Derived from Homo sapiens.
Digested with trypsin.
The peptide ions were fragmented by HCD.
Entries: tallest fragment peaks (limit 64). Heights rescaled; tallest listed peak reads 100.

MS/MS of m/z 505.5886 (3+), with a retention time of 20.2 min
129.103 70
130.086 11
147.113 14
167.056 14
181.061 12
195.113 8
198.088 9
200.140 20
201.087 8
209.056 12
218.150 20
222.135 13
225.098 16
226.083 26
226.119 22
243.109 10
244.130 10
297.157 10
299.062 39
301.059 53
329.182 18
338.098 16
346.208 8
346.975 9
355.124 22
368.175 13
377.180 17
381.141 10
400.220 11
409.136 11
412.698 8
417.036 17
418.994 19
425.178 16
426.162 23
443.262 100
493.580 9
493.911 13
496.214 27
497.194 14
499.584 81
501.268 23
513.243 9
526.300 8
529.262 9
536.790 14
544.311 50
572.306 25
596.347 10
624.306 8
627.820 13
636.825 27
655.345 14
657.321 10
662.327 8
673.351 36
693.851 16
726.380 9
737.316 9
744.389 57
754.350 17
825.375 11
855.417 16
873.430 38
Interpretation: QNEAAKEAETPQAK, confident, 99%
Calculated monoisotopic mass: 1513.7372 Da
Mass error: +4.4 ppm
Explained intensity: 73%
Cleavages seen: 13 of 13
Taxon: Homo sapiens
Peak assignments: 129.103 (y1-H2O); 130.086 (y1-NH3); 147.113 (y1); 200.140 (y2-H2O); 201.087 (int(EA)); 218.150 (y2); 222.135 (y4²⁺); 225.098 (b2-H2O); 226.083 (b2-NH3); 226.119 (int(PQ)); 243.109 (b2); 297.157 (int(PQA)); 329.182 (y3-NH3); 346.208 (y3); 355.124 (b3-NH3); 377.180 (b7-H2O²⁺); 400.220 (int(EAAK)); 412.698 (b8-H2O²⁺); 425.178 (b4-H2O); 426.162 (b4-NH3); 443.262 (y4); 496.214 (b5-H2O); 497.194 (b5-NH3); 499.584 (p-H2O³⁺); 501.268 (y9²⁺); 526.300 (y5-H2O); 536.790 (y10²⁺); 544.311 (y5); 572.306 (y11²⁺); 624.306 (b6-H2O); 627.820 (y12-H2O²⁺); 636.825 (y12²⁺); 655.345 (y6-H2O); 673.351 (y6); 693.851 (y13²⁺); 726.380 (y7-H2O); 744.389 (y7); 825.375 (b8-NH3); 855.417 (y8-H2O); 873.430 (y8)